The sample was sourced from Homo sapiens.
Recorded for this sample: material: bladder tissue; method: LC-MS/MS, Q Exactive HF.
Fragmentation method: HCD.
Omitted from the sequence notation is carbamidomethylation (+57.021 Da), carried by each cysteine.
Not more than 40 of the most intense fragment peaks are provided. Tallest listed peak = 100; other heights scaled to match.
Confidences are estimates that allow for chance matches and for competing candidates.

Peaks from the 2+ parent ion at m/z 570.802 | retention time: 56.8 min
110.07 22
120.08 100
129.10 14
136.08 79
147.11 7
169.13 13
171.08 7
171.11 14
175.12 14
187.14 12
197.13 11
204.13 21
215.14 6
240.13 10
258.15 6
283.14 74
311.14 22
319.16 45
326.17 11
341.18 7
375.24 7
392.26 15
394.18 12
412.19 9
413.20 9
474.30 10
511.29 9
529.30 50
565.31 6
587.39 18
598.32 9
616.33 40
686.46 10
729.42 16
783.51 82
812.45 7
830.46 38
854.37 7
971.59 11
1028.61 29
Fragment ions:
imm(F)	120.08
y1-H2O	129.10
imm(Y)	136.08
y1	147.11
int TL-CO	187.14
int TL-H2O	197.13
y2	204.13
int TL	215.14
a2	283.14
b2	311.14
y3	319.16
int PIN(+0.98)	326.17
b3-H2O	394.18
b3	412.19
int SPIN(+0.98)	413.20
y5	529.30
y6-H2O	598.32
y6	616.33
y7	729.42
y8-H2O	812.45
y8	830.46
ID: FYTLSPIN(+0.98)GK
Confidence: 0.99
Alternative assignments: -
Formula: C54H81N11O16
Theoretical neutral mass: 1139.5863 Da
Matched intensity: 67%
Bonds covered: 7 of 9
Protein's organism: Homo sapiens
Precursor neutral mass: 1139.589 Da